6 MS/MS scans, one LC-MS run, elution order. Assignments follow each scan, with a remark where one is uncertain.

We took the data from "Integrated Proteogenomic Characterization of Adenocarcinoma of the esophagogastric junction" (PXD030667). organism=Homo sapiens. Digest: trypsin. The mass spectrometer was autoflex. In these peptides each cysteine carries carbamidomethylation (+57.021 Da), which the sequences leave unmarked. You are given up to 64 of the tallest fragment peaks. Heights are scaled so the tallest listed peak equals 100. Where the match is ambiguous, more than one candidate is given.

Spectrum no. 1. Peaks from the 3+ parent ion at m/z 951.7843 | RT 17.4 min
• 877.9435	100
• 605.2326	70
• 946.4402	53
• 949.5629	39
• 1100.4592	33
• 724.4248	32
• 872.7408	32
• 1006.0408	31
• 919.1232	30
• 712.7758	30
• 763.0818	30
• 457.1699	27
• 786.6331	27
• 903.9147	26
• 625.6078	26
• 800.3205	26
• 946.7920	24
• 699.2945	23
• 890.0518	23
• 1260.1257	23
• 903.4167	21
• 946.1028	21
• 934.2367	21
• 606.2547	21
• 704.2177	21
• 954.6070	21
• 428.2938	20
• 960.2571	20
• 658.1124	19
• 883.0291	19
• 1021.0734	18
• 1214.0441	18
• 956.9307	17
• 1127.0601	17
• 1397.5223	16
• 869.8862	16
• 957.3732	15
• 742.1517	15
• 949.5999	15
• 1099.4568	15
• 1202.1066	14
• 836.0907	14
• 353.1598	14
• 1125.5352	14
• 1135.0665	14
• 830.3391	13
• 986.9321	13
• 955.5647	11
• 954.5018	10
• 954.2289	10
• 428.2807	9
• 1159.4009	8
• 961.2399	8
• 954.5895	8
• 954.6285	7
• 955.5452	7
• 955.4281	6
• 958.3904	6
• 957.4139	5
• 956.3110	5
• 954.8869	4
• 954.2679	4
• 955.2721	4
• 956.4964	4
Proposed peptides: {"THNHDPQPGDPNSRPSS(ph)PKPAQPALK": "70%", "THNHDPQPGDPNS(ph)RPSSPKPAQPALK": "10%", "THNHDPQPGDPNSRPS(ph)SPKPAQPALK": "10%"}
These differ only in where the modification sits.
From protein: Epidermal growth factor receptor kinase substrate 8-like protein 3 (EPS8L3, Q8TE67); Protein's organism: Homo sapiens; Observed mass: 2852.331 Da
Labelled peaks under the best match:
- 353.1598: b3
- 428.2807: y4
- 605.2326: b5
- 699.2945: b13²⁺
- 724.4248: y7
- 830.3391: b7
- 877.9435: y16²⁺
- 903.9147: b17-H3PO4²⁺
- 919.1232: parent-H3PO4³⁺
- 946.1028: parent-NH3³⁺
- 946.4402: parent-NH3³⁺ M+1
- 949.5999: y9
- 1099.4568: b10
- 1202.1066: y23-H3PO4²⁺

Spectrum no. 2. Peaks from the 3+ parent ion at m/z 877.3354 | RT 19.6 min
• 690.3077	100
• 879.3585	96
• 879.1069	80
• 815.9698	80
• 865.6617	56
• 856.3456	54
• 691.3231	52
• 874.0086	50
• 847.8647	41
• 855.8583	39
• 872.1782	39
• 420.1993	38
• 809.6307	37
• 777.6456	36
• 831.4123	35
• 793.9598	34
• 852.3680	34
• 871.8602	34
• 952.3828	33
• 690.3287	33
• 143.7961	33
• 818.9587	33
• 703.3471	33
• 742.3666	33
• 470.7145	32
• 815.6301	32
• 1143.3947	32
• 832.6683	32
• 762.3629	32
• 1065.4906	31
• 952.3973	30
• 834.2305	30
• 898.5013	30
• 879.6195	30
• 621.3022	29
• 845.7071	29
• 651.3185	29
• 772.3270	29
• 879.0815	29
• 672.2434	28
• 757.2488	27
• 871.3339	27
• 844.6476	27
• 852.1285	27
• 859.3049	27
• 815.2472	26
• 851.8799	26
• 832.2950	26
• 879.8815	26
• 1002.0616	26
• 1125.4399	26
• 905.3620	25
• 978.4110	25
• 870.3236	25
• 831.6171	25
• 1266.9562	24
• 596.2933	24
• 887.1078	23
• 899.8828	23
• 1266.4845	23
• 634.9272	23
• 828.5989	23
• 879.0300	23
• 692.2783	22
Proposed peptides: {"VSTGDTSPCGTEEDSS(ph)PASPM(ox)HER": "25%", "VSTGDTSPCGTEEDS(ph)SPASPM(ox)HER": "15%", "VSTGDTS(ph)PCGTEEDSSPASPM(ox)HER": "10%"}
These differ only in where the modification sits.
Observed mass: 2628.984 Da
Labelled peaks under the best match:
- 470.7145: y8²⁺
- 772.3270: y6
- 871.3339: parent-H2O³⁺
- 905.3620: b9

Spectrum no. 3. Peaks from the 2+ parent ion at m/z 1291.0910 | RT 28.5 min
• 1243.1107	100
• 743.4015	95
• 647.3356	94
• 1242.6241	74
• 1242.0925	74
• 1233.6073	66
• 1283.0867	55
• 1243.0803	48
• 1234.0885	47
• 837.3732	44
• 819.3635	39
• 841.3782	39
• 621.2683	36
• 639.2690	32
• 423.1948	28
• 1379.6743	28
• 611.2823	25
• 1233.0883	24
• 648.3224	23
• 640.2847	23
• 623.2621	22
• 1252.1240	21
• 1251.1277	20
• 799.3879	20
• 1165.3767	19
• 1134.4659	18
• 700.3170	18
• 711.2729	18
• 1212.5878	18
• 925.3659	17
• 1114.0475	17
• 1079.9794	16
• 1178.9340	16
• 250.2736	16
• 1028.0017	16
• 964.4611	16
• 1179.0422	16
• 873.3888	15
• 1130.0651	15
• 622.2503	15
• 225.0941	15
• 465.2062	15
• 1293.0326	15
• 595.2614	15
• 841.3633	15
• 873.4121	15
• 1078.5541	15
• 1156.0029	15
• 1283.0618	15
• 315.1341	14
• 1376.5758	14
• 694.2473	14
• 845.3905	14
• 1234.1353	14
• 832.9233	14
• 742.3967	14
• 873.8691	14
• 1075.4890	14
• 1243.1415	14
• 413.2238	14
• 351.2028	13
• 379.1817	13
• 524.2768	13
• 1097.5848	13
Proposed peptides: {"HSPTSEPT(ph)PPGDALPPVSSPHTHR": "50%", "HSPTSEPTPPGDALPPVSS(ph)PHTHR": "35%"}
These differ only in where the modification sits.
From protein: Epidermal growth factor receptor kinase substrate 8-like protein 2 (EPS8L2, Q9H6S3); Protein's organism: Homo sapiens; Observed mass: 2580.167 Da
Labelled peaks under the best match:
- 225.0941: b2
- 413.2238: y3
- 423.1948: b4
- 621.2683: b6-H2O
- 639.2690: b6
- 647.3356: y5
- 819.3635: b8-H3PO4
- 832.9233: y16²⁺
- 1079.9794: y20²⁺
- 1130.0651: y22-H3PO4²⁺
- 1179.0422: y22²⁺
- 1242.0925: parent-H3PO4²⁺

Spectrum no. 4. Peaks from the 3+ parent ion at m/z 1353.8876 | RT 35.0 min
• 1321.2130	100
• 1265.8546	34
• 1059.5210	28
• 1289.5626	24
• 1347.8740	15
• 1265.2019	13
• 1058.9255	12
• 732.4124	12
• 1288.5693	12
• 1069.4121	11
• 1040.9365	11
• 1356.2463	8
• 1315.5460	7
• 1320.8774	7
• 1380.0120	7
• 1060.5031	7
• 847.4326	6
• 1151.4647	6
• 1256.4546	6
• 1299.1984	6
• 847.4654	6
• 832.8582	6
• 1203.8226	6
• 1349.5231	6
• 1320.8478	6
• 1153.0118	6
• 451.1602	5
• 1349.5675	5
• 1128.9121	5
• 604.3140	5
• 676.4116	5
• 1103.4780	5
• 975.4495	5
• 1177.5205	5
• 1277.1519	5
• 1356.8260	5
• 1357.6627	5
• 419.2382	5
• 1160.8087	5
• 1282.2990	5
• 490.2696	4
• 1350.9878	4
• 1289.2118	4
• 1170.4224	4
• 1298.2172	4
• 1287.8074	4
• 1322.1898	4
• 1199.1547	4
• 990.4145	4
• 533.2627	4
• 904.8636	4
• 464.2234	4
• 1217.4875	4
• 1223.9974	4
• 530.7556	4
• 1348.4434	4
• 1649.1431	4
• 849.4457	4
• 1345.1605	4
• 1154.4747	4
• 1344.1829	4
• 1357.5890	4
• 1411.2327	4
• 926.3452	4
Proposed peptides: {"VS(ph)PSPSQESLSSSKS(ph)DTDTGVCSGTDEDPDDKNAPFR": "5%", "VS(ph)PSPSQESLSSS(ph)KSDTDTGVCSGTDEDPDDKNAPFR": "5%", "VS(ph)PSPSQESLS(ph)SSKSDTDTGVCSGTDEDPDDKNAPFR": "5%", "VS(ph)PSPSQESLSS(ph)SKSDTDTGVCSGTDEDPDDKNAPFR": "5%"}
These differ only in where the modification sits.
Observed mass: 4058.641 Da
Labelled peaks under the best match:
- 419.2382: y3
- 451.1602: b4
- 490.2696: y4
- 604.3140: y5
- 732.4124: y6
- 847.4326: y7
- 990.4145: y18²⁺
- 1040.9365: y19²⁺
- 1059.5210: y9
- 1069.4121: b20²⁺
- 1320.8478: y36³⁺
- 1321.2130: parent-H3PO4³⁺
- 1347.8740: parent-H2O³⁺
- 1649.1431: y30²⁺

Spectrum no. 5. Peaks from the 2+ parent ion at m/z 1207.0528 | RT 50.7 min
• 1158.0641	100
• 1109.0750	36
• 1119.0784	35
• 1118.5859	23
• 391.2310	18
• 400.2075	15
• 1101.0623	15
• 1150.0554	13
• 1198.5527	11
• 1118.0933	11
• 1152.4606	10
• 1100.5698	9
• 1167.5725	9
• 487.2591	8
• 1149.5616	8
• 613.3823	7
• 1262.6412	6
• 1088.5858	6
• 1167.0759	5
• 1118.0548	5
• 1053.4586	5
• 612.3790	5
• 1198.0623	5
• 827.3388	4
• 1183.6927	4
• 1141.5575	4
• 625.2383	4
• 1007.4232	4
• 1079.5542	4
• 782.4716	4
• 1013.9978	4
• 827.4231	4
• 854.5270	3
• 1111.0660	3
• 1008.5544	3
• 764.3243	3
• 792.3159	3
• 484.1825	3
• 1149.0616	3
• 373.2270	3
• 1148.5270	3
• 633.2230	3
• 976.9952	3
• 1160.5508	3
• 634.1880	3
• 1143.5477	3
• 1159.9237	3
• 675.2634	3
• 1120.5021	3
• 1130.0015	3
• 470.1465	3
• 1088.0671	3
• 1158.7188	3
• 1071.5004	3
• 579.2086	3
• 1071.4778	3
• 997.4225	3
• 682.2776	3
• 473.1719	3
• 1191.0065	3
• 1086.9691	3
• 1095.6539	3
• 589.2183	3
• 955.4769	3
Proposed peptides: {"GWRPS(ph)SREDS(ph)LEAGLPLQVR": "30%", "GWRPSS(ph)REDS(ph)LEAGLPLQVR": "25%"}
These differ only in where the modification sits.
Observed mass: 2412.091 Da
Labelled peaks under the best match:
- 400.2075: b3
- 612.3790: y5
- 997.4225: b17-H2O²⁺
- 1095.6539: y10
- 1158.0641: parent-H3PO4²⁺
- 1198.0623: parent-H2O²⁺
- 1198.5527: parent-NH3²⁺
- 1262.6412: y11

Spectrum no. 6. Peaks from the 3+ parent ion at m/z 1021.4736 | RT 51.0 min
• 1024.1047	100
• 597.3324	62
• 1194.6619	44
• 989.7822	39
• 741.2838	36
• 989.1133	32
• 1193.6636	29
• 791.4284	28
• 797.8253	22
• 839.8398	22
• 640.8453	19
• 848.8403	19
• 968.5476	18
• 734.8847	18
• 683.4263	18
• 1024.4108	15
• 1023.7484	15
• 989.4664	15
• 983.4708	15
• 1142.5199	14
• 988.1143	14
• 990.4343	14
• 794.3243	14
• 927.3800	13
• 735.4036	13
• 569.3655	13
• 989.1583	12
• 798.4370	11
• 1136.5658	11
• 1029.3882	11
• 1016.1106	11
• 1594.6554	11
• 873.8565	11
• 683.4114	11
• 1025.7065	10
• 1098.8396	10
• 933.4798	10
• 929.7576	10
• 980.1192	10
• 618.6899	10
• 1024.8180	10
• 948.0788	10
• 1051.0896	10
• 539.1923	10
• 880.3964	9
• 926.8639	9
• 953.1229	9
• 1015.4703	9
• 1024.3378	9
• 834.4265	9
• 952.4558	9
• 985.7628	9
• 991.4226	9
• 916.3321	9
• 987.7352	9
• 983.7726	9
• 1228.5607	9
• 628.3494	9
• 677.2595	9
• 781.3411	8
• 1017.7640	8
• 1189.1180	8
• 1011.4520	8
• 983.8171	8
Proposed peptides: {"(pyro)-QPPGTQQSHSS(ph)PGEITSSPQGLDNPALLR": "45%", "(pyro)-QPPGTQQSHS(ph)SPGEITSSPQGLDNPALLR": "20%", "(pyro)-QPPGTQQS(ph)HSSPGEITSSPQGLDNPALLR": "15%", "(pyro)-QPPGT(ph)QQSHSSPGEITSSPQGLDNPALLR": "10%"}
These differ only in where the modification sits.
From protein: Protein DDI1 homolog 2 (DDI2, Q5TDH0); Protein's organism: Homo sapiens; Observed mass: 3061.399 Da
Labelled peaks under the best match:
- 569.3655: y5
- 597.3324: y11²⁺
- 640.8453: y12²⁺
- 683.4263: y6
- 734.8847: y14²⁺
- 741.2838: b14²⁺
- 791.4284: y15²⁺
- 797.8253: b15²⁺
- 798.4370: y7
- 839.8398: b16-NH3²⁺
- 926.8639: b18-NH3²⁺
- 927.3800: b9-NH3
- 968.5476: y9
- 1015.4703: parent-H2O³⁺
- 1193.6636: y11
- 1594.6554: b15